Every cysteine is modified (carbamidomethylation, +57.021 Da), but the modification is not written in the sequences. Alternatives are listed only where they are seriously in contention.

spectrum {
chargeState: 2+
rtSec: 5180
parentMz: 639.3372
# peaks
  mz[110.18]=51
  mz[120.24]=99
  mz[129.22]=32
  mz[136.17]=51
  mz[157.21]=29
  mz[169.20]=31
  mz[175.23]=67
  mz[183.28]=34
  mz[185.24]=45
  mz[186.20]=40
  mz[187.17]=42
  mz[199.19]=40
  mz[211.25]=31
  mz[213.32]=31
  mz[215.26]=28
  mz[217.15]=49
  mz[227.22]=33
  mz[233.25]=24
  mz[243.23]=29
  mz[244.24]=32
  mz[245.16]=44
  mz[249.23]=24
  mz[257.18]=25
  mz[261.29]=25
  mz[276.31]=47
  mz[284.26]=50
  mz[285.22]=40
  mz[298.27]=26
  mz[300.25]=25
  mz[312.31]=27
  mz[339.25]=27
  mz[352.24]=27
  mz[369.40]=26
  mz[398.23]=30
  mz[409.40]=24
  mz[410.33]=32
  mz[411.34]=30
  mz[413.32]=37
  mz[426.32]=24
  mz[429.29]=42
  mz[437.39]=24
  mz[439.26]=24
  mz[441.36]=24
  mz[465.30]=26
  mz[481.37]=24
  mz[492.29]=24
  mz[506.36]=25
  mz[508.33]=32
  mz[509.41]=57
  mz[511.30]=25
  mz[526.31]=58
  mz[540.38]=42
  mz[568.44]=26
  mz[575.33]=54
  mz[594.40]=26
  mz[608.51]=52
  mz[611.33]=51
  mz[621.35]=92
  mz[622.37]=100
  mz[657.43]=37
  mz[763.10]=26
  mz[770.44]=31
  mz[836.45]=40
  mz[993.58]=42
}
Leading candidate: NAVAMVADIAFR [90%]
Molecular formula: C56H92N16O16S
Error: +0.0 ppm
Bonds covered: 4 of 11
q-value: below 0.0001
Peak assignments:
* 175.23 = y1
* 506.36 = y4
* 621.35 = y5
* 993.58 = y9
* 657.43 = b7
* 157.21 = y1-18
* 339.25 = b4-17
* 568.44 = b6-18
* 257.18 = a3
* 120.24 = immonium F

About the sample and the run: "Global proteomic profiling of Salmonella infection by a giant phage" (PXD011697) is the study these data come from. Recorded for this sample: organism: Salmonella enterica serovar Typhimurium; material: cells; medium: M9CA medium with glucose. The digest was prepared with trypsin. The instrument was Orbitrap Fusion Lumos. MS2 resolution: low (0.5 m/z tolerance).